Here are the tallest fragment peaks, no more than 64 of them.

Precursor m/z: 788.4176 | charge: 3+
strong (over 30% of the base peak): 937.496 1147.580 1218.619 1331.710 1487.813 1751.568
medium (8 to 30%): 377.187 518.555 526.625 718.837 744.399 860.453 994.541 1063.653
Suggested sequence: AAYALSEGLGVIAC(pam)IGEKLEER [40%]
Neutral mass: 2362.231 Da
Fragment annotation:
377.187 → b4
744.399 → y13^2
860.453 → y7
937.496 → y17^2
1147.580 → y9
1218.619 → y10
1331.710 → y11
1487.813 → y13

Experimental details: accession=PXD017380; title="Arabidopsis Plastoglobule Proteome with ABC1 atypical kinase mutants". In terms of species, the sample is from Arabidopsis thaliana. Sample details: strain: Col-0; time: 2.5 weeks growth; medium: soil, 16 hour photoperiod. Proteins were proteolysed with trypsin. The peptides were measured on Q Exactive.